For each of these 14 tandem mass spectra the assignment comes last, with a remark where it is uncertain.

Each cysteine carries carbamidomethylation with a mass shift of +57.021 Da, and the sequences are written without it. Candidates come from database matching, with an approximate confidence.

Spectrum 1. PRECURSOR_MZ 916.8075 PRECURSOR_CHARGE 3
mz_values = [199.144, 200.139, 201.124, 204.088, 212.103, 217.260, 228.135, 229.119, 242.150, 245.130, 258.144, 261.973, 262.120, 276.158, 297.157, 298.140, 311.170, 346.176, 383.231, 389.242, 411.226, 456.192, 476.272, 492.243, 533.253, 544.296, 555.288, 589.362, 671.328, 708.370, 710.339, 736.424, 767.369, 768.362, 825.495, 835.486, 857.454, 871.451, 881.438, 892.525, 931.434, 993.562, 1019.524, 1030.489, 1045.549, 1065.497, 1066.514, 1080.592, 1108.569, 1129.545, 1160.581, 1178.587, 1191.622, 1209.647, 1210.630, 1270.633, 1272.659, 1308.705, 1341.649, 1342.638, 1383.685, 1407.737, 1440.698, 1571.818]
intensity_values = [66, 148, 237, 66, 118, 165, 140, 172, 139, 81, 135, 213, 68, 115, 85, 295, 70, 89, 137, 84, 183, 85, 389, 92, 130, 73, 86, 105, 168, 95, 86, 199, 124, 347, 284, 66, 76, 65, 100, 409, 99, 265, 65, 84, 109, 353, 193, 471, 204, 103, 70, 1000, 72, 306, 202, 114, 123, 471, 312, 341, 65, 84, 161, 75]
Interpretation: PAEIPWGDAGALYVVESTGVFLSIEK, 0.90
Monoisotopic mass: 2747.4058 Da
Bonds covered: 16 of 25
Order not fixed by the main ion series: P1-E3, P5-A11, E25-K26
Fragment annotation:
mz,ion
1178.59,b12
1308.71,y12
1080.59,y10
892.53,y8
476.27,y4
1065.50,b11
1341.65,b13
1209.65,y11
298.14,b3
993.56,y9
201.12,internal LS
736.42,y6
411.23,b4
229.12,internal VE
1440.70,b14
242.15,internal GAL
383.23,a4
258.14,y2-H2O
276.16,y2
589.36,y5
389.24,y3
1191.62,y11-H2O
1160.58,b12-H2O
835.49,y7
199.14,internal VV
1019.52,y20-NH3 2+

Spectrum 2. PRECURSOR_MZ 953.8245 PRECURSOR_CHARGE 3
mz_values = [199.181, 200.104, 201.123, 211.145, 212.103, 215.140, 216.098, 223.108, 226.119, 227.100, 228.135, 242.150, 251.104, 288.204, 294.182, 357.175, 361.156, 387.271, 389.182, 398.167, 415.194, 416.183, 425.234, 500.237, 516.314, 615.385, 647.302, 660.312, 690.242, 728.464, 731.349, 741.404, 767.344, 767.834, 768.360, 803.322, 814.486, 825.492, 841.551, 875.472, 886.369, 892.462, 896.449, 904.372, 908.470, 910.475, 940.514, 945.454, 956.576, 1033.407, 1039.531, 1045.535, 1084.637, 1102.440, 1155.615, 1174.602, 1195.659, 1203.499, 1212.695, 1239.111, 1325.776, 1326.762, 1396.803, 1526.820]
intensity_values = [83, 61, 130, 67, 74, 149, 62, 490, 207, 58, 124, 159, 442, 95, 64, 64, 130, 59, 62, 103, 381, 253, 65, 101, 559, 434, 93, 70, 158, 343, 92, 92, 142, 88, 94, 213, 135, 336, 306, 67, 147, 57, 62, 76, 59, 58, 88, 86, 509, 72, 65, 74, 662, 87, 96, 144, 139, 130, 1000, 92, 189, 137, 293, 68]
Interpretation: VADCEDITESTLQALQQDLLVEVLR isolated at M+1, 0.99
Monoisotopic mass: 2857.4379 Da
Bonds covered: 15 of 24
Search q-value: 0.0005
Order not fixed by the main ion series: V1-D6, S10-Q13, L24-R25
Fragment annotation:
mz,ion
1212.70,y10
1084.64,y9
516.31,y4
956.58,y8
615.39,y5
728.46,y6
841.55,y7
1396.80,y12
803.32,b7
1325.78,y11
242.15,internal LQ
690.24,b6
215.14,internal IT
886.37,b8-H2O
1195.66,y10-NH3
288.20,y2
1102.44,b10-H2O
904.37,b8
1033.41,b9
357.18,internal QDL
200.10,internal QA
387.27,y3

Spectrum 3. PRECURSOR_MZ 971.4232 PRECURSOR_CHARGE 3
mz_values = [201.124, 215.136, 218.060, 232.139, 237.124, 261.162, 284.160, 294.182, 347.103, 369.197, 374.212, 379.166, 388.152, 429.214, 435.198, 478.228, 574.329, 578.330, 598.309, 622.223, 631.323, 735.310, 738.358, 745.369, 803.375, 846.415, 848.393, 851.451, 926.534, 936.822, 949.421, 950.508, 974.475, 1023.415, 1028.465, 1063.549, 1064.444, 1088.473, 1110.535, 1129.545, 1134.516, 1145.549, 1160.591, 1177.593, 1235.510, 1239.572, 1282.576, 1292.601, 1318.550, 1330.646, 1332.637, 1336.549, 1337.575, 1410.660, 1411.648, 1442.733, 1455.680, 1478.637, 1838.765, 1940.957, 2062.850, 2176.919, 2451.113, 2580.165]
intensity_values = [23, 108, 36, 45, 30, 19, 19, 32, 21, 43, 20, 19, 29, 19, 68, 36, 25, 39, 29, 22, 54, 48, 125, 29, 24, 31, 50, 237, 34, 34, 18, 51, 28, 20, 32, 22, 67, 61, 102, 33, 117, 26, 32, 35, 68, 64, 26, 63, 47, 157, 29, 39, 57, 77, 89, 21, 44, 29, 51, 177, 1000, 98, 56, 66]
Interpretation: GCEQFLIPEGECCPVCQTFASAHGR isolated at M+2, 0.99
Monoisotopic mass: 2909.2353 Da
Bonds covered: 13 of 24
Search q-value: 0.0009
Order not fixed by the main ion series: G1-C2, Q4-F5, P8-C13, P14-V15, A20-A22, G24-R25
Fragment annotation:
mz,ion
2062.85,y18
1330.65,y12
1134.52,y10
1088.47,y19 2+
848.39,b7
735.31,b6
232.14,y2
369.20,y3
218.06,b2
846.42,y8
598.31,y6
745.37,y7
974.48,y9
1282.58,y22 2+
622.22,b5
347.10,b3
1023.42,y18-NH3 2+

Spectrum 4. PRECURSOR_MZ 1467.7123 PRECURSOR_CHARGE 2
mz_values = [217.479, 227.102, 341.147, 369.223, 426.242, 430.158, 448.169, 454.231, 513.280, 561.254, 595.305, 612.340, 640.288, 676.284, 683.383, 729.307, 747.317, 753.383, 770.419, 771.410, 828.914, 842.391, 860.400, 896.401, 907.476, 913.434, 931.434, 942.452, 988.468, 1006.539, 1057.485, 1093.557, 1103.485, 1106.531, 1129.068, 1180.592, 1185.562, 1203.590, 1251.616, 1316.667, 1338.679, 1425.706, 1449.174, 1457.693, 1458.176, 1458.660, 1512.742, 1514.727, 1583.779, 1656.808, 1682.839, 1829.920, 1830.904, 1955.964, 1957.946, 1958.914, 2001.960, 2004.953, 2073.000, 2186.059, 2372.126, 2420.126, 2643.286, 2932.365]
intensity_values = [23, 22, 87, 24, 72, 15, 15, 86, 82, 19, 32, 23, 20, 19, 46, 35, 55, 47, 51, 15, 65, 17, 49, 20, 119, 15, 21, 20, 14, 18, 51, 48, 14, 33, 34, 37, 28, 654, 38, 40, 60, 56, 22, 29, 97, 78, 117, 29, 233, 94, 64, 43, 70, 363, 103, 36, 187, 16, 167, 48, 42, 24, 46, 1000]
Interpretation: SSDSALDALAGDFVASSSASSVHSAVSGPPR isolated at M+2, 0.90
Monoisotopic mass: 2931.3846 Da
Bonds covered: 24 of 30
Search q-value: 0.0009
Order not fixed by the main ion series: S1-D3, S4-A5, S18-A19, P29-R31
Fragment annotation:
mz,ion
1583.78,y17
2001.96,y21
2073.00,y22
907.48,y9
1512.74,y16
1458.18,precursor-NH3 2+
513.28,y5
426.24,y4
1682.84,y18
1338.68,y14
1425.71,y15
747.32,b8
770.42,y8
860.40,b9
1093.56,y11
2186.06,y23
753.38,y8-NH3
683.38,y7
2643.29,y28
1829.92,y19
2372.13,y25
1180.59,y12
729.31,b8-H2O
1129.07,y24 2+
1457.69,precursor-H2O 2+
2420.13,b26
369.22,y3
612.34,y6
931.43,b10
561.25,b6
676.28,b7
1006.54,y10
842.39,b9-H2O
448.17,b5
913.43,b10-H2O
430.16,b5-H2O
988.47,b11
1103.49,b12

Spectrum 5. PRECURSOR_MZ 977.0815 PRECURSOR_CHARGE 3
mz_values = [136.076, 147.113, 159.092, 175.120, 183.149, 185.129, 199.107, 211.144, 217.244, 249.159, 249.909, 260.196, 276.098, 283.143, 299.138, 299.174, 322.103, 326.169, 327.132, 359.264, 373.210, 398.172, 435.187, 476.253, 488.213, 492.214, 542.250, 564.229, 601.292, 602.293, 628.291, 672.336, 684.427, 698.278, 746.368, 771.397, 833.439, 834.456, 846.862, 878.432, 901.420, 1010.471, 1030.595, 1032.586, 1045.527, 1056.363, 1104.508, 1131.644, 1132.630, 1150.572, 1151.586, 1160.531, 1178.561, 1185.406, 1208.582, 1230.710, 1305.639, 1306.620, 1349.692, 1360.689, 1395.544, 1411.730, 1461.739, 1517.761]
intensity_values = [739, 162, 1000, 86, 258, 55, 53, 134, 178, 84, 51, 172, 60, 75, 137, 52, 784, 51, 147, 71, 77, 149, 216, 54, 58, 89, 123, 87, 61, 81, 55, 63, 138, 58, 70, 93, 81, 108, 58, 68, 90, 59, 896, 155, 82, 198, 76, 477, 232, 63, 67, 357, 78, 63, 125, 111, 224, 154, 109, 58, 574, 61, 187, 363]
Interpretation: FPLDSEAWVDWWPLESDCSDANCK isolated at M+2, 0.75
Fragment annotation:
mz,ion
159.09,imm(W)
1395.54,y12
1160.53,b10
1056.36,y9
147.11,y1
542.25,b5-H2O
492.21,y4
1185.41,y10
698.28,y12 2+
326.17,internal PLD

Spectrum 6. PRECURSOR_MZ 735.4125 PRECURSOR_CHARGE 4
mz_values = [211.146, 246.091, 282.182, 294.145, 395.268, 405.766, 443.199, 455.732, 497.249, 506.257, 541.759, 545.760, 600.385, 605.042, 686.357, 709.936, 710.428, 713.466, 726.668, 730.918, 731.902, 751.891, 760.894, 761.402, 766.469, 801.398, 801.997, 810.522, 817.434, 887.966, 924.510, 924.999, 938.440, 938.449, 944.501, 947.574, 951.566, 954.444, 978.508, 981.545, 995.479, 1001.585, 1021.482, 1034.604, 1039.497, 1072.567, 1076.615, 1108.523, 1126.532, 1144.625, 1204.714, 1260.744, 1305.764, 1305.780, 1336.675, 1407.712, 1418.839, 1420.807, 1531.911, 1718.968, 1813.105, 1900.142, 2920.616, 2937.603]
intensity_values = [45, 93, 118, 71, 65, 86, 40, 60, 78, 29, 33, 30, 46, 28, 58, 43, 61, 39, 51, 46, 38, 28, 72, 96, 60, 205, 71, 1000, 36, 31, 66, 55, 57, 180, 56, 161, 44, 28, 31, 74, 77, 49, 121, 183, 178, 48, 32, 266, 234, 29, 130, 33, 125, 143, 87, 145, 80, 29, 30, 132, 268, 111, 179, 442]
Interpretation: (carb)-FRPIEDHTSPLALITGLSHPLAQLIR, 0.80
Fragment annotation:
mz,ion
810.52,y7
1813.11,y17
1108.52,b9-H2O
1126.53,b9
801.40,b6
1034.60,y9
938.45,b7
1039.50,b8
947.57,y8
1407.71,b12
1204.71,y11
1305.76,y12
1021.48,b8-H2O
282.18,internal PLA
1900.14,y18
761.40,b13 2+ isotope
1336.68,b11
405.77,y7 2+
1418.84,y13
760.89,b13 2+
802.00,y15 2+
395.27,internal PLAL
766.47,y14 2+
686.36,b5
944.50,b17-NH3 2+
730.92,precursor-H2O 4+
600.39,y5
211.15,internal PI
709.94,y13 2+
713.47,y6
817.43,b14 2+
887.97,b16-NH3 2+
1531.91,y14
605.04,y17 3+
751.89,b13-H2O 2+

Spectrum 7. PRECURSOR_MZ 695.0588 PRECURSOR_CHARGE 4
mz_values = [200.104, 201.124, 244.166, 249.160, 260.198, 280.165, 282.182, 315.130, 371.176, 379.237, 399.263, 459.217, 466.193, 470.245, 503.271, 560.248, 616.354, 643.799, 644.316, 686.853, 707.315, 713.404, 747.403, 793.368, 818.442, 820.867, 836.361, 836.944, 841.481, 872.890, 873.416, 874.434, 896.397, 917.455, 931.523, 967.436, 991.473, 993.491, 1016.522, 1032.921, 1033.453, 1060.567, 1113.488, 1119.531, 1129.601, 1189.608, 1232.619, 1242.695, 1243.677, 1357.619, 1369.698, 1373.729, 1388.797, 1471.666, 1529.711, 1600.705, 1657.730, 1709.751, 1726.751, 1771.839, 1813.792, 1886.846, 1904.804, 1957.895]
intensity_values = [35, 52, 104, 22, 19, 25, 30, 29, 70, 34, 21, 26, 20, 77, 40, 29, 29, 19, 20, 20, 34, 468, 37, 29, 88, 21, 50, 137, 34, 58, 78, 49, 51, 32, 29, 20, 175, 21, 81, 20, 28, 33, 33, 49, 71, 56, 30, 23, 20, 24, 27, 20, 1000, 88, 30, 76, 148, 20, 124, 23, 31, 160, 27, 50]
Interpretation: KCDVGFELAEHANEGSCCPLCVPK, 0.75
Fragment annotation:
mz,ion
713.40,y6
1657.73,b15
1726.75,b16-H2O
244.17,y2
1471.67,b13
873.42,y7
470.25,internal PLCV
1600.71,b14
371.18,internal CPL
872.89,b16 2+
836.36,b7
503.27,y4
707.32,b6
315.13,internal ANE
616.35,y5
560.25,b5
1033.45,y8
1904.80,b17
1357.62,b12
820.87,b15-NH3 2+
1032.92,b18 2+
643.80,b11 2+

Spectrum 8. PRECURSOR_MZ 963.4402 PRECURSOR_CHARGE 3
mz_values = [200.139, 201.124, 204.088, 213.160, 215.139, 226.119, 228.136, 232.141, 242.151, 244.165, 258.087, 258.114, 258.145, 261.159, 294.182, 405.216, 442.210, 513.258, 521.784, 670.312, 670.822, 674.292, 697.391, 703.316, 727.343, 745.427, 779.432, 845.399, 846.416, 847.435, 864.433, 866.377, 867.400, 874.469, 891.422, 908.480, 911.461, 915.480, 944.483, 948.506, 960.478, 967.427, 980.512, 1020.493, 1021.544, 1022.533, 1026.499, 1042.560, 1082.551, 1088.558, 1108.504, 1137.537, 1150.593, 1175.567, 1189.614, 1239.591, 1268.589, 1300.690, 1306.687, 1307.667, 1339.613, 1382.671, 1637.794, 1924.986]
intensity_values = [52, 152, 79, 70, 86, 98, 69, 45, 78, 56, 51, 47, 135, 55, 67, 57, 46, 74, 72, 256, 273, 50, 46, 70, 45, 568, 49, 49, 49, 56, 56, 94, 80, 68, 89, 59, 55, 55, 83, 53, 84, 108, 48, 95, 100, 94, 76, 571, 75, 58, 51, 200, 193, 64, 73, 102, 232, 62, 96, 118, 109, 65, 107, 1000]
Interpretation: QECLEGGYLFEDPCFPAEPPSLGFK isolated at M+1, 0.60
Fragment annotation:
mz,ion
1042.56,y10
745.43,y7
521.78,y10 2+
874.47,y8
294.18,y2

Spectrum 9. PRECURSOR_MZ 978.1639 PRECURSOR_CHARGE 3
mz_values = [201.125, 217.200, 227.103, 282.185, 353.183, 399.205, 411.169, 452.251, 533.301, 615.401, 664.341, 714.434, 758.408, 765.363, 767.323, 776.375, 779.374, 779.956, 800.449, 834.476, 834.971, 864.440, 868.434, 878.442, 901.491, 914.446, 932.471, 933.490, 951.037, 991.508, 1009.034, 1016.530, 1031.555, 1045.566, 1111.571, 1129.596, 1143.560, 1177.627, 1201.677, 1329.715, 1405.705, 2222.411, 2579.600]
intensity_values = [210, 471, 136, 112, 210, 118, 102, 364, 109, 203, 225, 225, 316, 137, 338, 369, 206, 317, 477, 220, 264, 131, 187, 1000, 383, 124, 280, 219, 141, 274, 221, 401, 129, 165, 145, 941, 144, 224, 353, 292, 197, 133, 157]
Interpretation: FICAQM(ox)PNPVLDSISIIDTPGILSGEK isolated at M+1, 0.70; else FICAQM(ox)PN(deam)PVLDSISIIDTPGILSGEK, 0.15
Fragment annotation, assuming the first:
mz,ion
1129.60,y11
800.45,y8
1016.53,y10
901.49,y9
767.32,b6
1329.72,y13
533.30,y5

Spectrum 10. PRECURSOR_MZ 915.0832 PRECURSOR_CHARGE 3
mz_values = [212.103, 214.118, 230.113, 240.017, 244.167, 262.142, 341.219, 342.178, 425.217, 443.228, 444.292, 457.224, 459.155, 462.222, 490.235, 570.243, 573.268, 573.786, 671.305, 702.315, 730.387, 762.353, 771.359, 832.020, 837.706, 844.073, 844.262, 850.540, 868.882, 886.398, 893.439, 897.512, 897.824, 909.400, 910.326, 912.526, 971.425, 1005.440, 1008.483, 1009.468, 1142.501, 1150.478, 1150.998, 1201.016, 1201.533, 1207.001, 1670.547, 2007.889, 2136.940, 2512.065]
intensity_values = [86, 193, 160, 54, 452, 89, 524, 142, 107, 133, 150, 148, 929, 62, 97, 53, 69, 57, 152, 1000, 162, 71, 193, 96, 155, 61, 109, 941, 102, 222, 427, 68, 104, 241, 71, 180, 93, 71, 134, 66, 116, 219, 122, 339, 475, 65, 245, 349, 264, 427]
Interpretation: NVQTYEHVDDHTTGHDYGNDVVAR isolated at M+1, 0.99
Monoisotopic mass: 2741.2066 Da
Bonds covered: 12 of 23
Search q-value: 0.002
Order not fixed by the main ion series: N1-V2, H7-V8, H11-G14, G18-D20, V21-R24
Fragment annotation:
mz,ion
1201.53,b10
893.44,y8
2512.07,y22-NH3
2007.89,y18
1201.02,y21 2+
2136.94,y19
886.40,y16 2+
214.12,b2
771.36,y14 2+
730.39,y7
444.29,y4
342.18,b3
1008.48,y9
443.23,b4
425.22,b4-H2O
762.35,y14-H2O 2+
573.27,y10 2+

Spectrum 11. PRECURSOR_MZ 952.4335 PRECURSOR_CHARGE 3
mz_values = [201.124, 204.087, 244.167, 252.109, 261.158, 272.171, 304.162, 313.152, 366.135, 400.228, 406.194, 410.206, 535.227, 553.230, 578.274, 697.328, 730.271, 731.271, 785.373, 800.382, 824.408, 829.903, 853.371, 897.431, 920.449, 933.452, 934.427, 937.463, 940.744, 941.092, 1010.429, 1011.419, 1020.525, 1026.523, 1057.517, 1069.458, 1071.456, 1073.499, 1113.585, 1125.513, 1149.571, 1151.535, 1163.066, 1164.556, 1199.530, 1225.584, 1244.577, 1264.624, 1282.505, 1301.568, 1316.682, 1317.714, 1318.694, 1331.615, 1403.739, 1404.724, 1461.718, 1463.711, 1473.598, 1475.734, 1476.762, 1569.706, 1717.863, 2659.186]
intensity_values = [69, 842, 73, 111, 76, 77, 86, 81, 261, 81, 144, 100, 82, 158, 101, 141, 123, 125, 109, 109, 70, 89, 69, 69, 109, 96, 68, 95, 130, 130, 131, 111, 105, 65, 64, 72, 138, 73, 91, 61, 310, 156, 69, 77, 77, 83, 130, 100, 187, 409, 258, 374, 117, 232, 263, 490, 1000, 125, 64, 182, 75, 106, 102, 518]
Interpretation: GHGDSVDQ(deam)LCWHPTNPDLFVTASGDK isolated at M+1, 0.65; else GHGDSVDQLCWHPTNPDLFVTASGDK isolated at M+2, 0.10
Fragment annotation, assuming the first:
mz,ion
1461.72,y14
1149.57,y11
553.23,b6
1151.54,y20 2+
406.19,y4
1244.58,y22 2+
252.11,b3
578.27,y6
410.21,internal PTNP
535.23,b6-H2O
313.15,internal PTN
824.41,y8
853.37,b15 2+
1473.60,b13-NH3

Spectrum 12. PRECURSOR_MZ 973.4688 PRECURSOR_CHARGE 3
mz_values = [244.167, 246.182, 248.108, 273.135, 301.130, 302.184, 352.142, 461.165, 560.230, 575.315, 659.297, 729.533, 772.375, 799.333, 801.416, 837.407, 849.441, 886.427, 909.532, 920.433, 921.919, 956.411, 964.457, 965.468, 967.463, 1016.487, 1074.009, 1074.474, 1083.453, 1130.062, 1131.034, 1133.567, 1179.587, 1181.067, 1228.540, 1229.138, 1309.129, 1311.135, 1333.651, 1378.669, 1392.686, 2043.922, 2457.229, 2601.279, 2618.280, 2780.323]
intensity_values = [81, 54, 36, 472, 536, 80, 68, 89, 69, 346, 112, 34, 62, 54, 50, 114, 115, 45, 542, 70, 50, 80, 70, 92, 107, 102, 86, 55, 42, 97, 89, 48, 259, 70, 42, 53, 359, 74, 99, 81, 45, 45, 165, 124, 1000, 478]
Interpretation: HYCVVLNPAVRDDEGQVQFDGSGQVK isolated at M+1, 0.90
Monoisotopic mass: 2916.3825 Da
Bonds covered: 12 of 25
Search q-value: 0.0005
Order not fixed by the main ion series: P8-D13, E14-V17, F19-D20, G21-Q24, V25-K26
Fragment annotation:
mz,ion
301.13,b2
2780.32,y25
273.14,a2
1309.13,y24 2+
575.32,y6
1179.59,y22 2+
2457.23,y23
837.41,y8
659.30,b5
967.46,precursor-NH3 3+
1016.49,y19 2+
1130.06,y21 2+
965.47,y9
461.17,b3
1378.67,y13
560.23,b4
772.38,b6
246.18,y2
1229.14,y23 2+
886.43,b7

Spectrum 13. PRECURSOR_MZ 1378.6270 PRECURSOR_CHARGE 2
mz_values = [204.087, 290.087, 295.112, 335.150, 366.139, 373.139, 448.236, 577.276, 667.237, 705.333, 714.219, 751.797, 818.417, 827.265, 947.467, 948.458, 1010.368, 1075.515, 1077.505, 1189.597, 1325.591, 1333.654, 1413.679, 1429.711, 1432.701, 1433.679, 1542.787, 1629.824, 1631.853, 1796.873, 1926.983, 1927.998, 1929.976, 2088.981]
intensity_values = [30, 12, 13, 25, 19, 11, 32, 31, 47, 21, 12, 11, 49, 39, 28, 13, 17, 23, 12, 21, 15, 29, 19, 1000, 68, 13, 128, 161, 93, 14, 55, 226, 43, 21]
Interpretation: YMEENCPSLSLPGSLQELQELCR isolated at M+3, 0.98
Monoisotopic mass: 2752.2506 Da
Bonds covered: 13 of 22
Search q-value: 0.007
Order not fixed by the main ion series: Y1-M2, E3-N5, P7-L9, P12-L15, C22-R23
Fragment annotation:
mz,ion
1429.71,y12
1928.00,y17 isotope
1629.82,y14
1542.79,y13
1926.98,y17
818.42,y6
667.24,b5
827.27,b6
448.24,y3
577.28,y4
947.47,y7
335.15,y2
1075.52,y8
705.33,y5
295.11,b2

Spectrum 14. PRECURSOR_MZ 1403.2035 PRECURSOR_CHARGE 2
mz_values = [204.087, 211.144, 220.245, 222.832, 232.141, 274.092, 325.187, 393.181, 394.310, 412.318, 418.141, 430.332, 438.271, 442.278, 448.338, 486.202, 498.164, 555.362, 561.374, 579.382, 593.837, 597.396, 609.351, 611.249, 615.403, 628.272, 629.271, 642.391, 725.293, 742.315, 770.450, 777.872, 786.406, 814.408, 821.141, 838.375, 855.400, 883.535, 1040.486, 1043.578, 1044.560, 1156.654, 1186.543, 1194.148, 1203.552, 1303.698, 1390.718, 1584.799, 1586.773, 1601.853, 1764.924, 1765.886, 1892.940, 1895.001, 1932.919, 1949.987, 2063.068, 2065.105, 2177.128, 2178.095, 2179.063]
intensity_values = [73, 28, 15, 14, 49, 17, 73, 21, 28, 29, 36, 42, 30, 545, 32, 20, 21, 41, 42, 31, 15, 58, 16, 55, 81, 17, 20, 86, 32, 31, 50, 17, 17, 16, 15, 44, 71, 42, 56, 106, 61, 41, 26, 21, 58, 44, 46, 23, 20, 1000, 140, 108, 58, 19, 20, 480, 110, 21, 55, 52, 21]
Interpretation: MDGNPINLGQYPNSFICLQSLPIGR isolated at M+1, 0.99
Monoisotopic mass: 2803.3786 Da
Bonds covered: 16 of 24
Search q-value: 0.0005
Order not fixed by the main ion series: M1-N4, P5-I6, P12-S14, P22-I23, G24-R25
Fragment annotation:
mz,ion
1601.85,y14
442.28,y4
1949.99,y17
1764.92,y15
2063.07,y18
1043.58,y9
642.39,y6
325.19,internal NPI
855.40,b8
1203.55,b11
1892.94,y16
1040.49,b10
611.25,b6-NH3
2177.13,y19
770.45,y7
232.14,y2
1303.70,y11
838.38,b8-NH3
883.54,y8
555.36,y5
1156.65,y10
418.14,b4
725.29,b7-NH3
742.32,b7
438.27,internal PINL
211.14,internal PI
1186.54,b11-NH3
1584.80,y14-NH3
498.16,b5-NH3
1194.15,y21 2+
629.27,b6 isotope
628.27,b6

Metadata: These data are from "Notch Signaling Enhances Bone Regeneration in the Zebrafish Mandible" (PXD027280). The sample under study is from Danio rerio. Digest: trypsin. The mass spectrometer used for acquisition was Q Exactive HF. The peak lists were processed by MaxQuant, which moves fragments of known charge to their 1+ m/z.